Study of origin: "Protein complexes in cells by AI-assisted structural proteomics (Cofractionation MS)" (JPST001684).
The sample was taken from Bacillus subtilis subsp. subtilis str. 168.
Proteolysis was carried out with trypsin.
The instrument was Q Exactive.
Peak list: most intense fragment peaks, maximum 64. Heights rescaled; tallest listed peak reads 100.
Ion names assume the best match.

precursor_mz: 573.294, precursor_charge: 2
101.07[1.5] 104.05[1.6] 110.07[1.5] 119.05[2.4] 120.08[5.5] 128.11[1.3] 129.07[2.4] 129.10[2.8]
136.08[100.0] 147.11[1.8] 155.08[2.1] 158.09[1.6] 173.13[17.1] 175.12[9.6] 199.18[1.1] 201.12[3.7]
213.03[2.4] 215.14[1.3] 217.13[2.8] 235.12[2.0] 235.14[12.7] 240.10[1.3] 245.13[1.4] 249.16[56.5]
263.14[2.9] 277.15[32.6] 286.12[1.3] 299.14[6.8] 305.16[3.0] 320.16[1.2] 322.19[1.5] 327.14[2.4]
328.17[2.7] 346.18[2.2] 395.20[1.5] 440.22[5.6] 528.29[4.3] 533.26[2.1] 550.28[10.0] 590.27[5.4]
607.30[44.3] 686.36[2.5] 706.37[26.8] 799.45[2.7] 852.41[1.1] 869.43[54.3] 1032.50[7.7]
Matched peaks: 175.12 (y1), 322.19 (y2), 550.28 (y4), 607.30 (y5), 706.37 (y6), 869.43 (y7), 1032.50 (y8), 277.15 (b2), 440.22 (b3), 158.09 (y1-NH3), 305.16 (y2-NH3), 533.26 (y4-NH3), 590.27 (y5-NH3), 852.41 (y7-NH3), 249.16 (a2), 155.08 (int. GP), 235.14 (int. YV-CO), 263.14 (int. YV), 286.12 (int. GPM), 299.14 (int. YY-CO), 320.16 (int. YVG), 327.14 (int. YY), 104.05 (M immonium), 120.08 (F immonium), 136.08 (Y immonium)
Proposed sequence: LYYVGPMFR
Assignment confidence: near certain, 99%
Modifications: none
Elemental formula: C56H80N12O12S
Intensity explained: 86%
Source protein: Histidine--tRNA ligase (hisS, O32039)
Protein's organism: Bacillus subtilis
Observed mass: 1144.573 Da
Residues whose order the peaks leave open: P6-M7